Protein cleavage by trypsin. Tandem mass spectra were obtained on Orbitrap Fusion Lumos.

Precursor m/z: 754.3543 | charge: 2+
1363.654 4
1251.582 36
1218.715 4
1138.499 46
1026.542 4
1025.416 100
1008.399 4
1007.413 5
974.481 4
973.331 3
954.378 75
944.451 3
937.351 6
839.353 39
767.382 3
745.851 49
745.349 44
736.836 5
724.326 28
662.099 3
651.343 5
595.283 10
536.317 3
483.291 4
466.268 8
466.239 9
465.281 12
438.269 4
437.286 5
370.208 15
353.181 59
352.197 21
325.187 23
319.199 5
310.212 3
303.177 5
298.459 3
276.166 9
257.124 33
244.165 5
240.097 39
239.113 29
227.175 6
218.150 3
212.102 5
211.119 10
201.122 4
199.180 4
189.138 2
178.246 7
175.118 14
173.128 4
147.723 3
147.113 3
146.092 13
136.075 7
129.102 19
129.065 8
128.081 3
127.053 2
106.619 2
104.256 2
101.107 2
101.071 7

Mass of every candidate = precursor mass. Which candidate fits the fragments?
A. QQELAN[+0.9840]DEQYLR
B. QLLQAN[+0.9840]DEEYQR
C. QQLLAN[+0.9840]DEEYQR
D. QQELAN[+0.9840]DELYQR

C fits best. Number of matched b and y ions: 3 for A, 9 for B, 13 for C and 5 for D.

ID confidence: 99%
Assignments:
- 101.071: a1
- 136.075: imm Y
- 175.118: y1
- 199.180: internal LL-CO
- 227.175: internal LL
- 239.113: b2-H2O
- 240.097: b2-NH3
- 257.124: b2
- 303.177: y2
- 352.197: b3-H2O
- 353.181: b3-NH3
- 370.208: b3
- 465.281: b4-H2O
- 466.239: y3
- 466.268: b4-NH3
- 483.291: b4
- 536.317: b5-H2O
- 595.283: y4
- 651.343: b6-H2O
- 724.326: y5
- 745.349: parent-H2O(2+)
- 745.851: parent-H2O(2+) isotope
- 839.353: y6
- 937.351: y7-NH3
- 954.378: y7
- 1007.413: y8-H2O
- 1025.416: y8
- 1138.499: y9
- 1251.582: y10